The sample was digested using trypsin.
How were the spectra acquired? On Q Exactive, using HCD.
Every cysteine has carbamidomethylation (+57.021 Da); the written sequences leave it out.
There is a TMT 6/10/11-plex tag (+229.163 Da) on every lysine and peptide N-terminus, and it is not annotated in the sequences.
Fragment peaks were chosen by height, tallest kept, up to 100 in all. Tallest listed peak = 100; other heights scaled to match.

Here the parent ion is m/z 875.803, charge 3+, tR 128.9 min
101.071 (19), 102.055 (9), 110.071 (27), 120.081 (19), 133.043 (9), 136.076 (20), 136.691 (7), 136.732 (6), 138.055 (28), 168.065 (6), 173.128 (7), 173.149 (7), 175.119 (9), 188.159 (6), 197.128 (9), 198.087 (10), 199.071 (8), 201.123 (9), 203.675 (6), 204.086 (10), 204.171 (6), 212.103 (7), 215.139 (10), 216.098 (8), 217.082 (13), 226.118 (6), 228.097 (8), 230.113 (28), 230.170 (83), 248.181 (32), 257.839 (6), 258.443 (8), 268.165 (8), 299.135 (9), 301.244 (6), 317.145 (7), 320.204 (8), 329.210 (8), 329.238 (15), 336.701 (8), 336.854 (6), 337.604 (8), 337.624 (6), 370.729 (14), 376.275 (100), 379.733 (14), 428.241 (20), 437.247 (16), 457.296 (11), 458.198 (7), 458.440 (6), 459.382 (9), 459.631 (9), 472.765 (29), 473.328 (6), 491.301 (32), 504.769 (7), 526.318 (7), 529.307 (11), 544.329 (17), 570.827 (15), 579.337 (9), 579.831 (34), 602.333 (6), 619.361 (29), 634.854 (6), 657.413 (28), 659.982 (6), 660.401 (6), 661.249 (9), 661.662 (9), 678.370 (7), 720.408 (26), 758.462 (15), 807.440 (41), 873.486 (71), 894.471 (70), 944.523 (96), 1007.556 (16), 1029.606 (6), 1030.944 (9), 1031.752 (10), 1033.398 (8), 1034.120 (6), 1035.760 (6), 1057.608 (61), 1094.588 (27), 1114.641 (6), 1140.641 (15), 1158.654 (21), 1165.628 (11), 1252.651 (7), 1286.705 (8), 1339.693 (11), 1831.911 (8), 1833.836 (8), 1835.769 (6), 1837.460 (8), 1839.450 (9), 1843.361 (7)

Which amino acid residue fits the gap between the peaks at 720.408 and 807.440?
The gap is 87.032, which matches serine (S), residue mass 87.032.

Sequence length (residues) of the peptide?
A total of 21 residues.

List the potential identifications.
#1 VQSLTDALTQSSASLSSTQDK	0.99

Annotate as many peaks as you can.
101.071 imm(Q) | 173.128 int(SL-28) | 197.128 int(LT-18) | 198.087 int(QS-18) | 199.071 int(TD-18) | 201.123 int(SL) | 212.103 int(TQ-18) | 215.139 int(LT) | 216.098 int(QS) | 217.082 int(TD) | 230.113 int(TQ) | 230.170 whole tag | 299.135 int(TQS-18) | 301.244 a1 | 317.145 int(TQS) | 329.238 b1 | 376.275 y1 | 457.296 b2 | 491.301 y2 | 526.318 b3-18 | 544.329 b3 | 602.333 y3-17 | 619.361 y3 | 657.413 b4 | 720.408 y4 | 758.462 b5 | 807.440 y5 | 873.486 b6 | 894.471 y6 | 944.523 b7 | 1007.556 y7 | 1029.606 a8 | 1057.608 b8 | 1094.588 y8 | 1140.641 b9-18 | 1158.654 b9 | 1165.628 y9 | 1252.651 y10 | 1286.705 b10 | 1339.693 y11

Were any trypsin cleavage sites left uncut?
Missed sites: 0.